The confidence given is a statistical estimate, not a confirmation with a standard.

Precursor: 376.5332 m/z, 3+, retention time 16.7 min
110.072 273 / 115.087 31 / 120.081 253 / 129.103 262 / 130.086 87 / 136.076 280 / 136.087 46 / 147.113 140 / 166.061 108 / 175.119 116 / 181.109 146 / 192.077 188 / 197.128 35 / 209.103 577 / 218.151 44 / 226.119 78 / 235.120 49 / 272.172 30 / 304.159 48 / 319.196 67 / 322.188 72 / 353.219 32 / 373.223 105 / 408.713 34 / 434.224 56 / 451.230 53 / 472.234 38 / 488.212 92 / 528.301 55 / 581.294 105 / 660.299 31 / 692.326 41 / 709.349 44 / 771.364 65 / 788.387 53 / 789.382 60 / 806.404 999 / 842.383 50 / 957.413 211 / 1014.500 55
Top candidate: IAHPQFDTAK
Confidence: secure, 99%
Modifications: none | Elemental formula: C51H78N14O15 | Calculated mass: 1126.5771 Da | Error: +0.6 ppm | Bond coverage: 9 of 9 | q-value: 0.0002 | Protein's organism: Acanthamoeba castellanii | Neutral mass: 1126.578 Da | Order not shown by the fragments: none
Peaks accounted for: H immonium 110.072, F immonium 120.081, y1-H2O 129.103, y1-NH3 130.086, y1 147.113, y4-NH3²⁺ 209.103, y2 218.151, internal PQ 226.119, internal HP 235.120, y3 319.196, b3 322.188, y4 434.224, y8²⁺ 472.234, internal PQFD 488.212, y5 581.294, internal PQFDTA 660.299, y6-NH3 692.326, y6 709.349, y7-H2O 788.387, y7-NH3 789.382, y7 806.404, y9 1014.500

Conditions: The sample originates from Acanthamoeba castellanii str. Neff. Cysts bead-beaten, cyst walls purified on Percoll gradient and membrane filtration, reduced, alkylated, trypsin or chymotrypsin digestion; C18 nanoUPLC, 2-40% ACN gradient 40 or 90 min, Q Exactive or Q Exactive HF, data-dependent. Digestion was done with trypsin.